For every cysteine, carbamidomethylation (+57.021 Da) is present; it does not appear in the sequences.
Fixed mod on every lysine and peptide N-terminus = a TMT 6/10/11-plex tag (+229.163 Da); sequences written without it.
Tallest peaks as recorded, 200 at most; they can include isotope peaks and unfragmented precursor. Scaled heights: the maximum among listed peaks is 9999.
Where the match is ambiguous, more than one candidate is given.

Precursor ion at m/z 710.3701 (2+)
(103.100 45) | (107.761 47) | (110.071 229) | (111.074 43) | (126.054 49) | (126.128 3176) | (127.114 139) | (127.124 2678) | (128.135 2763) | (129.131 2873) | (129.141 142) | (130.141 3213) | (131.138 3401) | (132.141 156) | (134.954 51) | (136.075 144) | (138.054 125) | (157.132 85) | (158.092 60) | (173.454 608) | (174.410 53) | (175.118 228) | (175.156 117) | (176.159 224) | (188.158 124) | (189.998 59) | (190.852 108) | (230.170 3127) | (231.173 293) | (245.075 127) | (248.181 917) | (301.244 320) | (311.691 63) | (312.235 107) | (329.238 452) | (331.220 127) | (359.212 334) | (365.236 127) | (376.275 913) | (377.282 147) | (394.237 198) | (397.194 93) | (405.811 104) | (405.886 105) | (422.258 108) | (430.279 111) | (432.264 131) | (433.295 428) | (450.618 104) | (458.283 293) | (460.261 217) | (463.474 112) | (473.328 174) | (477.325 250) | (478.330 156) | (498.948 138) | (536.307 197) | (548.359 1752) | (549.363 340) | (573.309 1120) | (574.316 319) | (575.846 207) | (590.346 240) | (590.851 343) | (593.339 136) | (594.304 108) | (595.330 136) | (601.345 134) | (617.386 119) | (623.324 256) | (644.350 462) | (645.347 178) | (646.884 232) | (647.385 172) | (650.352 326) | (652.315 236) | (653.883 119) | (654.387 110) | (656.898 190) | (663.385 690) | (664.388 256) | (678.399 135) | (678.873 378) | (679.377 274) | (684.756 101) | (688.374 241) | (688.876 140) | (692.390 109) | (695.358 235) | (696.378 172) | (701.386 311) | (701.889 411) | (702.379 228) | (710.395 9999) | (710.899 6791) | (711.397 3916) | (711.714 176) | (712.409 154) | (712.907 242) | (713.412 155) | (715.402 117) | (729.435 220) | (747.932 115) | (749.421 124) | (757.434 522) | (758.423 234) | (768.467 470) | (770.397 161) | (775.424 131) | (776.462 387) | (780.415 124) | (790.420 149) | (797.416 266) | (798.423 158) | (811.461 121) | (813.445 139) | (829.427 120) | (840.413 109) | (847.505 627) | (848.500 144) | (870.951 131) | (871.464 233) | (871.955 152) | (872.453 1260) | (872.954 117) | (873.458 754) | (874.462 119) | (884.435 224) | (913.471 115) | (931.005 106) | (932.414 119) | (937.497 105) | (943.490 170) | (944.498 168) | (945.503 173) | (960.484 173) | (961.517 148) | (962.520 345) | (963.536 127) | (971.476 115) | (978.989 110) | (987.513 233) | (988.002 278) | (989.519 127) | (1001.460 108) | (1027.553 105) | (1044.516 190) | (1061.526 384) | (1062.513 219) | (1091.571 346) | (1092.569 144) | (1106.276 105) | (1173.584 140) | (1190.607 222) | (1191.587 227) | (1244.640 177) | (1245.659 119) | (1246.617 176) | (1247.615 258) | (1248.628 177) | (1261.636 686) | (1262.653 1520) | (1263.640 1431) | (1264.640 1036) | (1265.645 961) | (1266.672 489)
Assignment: ETYFNCK (very likely)
Formula: C58[13C]8H100N12[15N]2O18S | Calculated monoisotopic mass: 1418.7270 Da | Error: -0.9 ppm | Explained intensity: 32% | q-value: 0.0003 | Protein match: (thale cress) hypothetical protein (At1g10865, A0A178W788) | Residues: 49-55 | Order not fixed by the main ion series: none
Explained peaks:
reporter: 131.138
reporter: 130.141
reporter: 126.128
tag ion: 230.170
reporter: 129.131
reporter: 128.135
reporter: 127.124
y1: 376.275
y6: 1061.526
b1: 359.212
y3: 650.352
tag ion isotope: 231.173
y4: 797.416
b3: 623.324
b5: 884.435
b2: 460.261
y2: 536.307
y6-NH3: 1044.516
y5: 960.484
b4: 770.397
y4 isotope: 798.423
reporter isotope: 132.141
immonium Y: 136.075
reporter: 129.141
a3: 595.330
a2: 432.264
a1: 331.220

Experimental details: Taxon: Arabidopsis thaliana. Sample conditions: material: seedling. The protease here was trypsin. Run on Q Exactive, fragmented with HCD.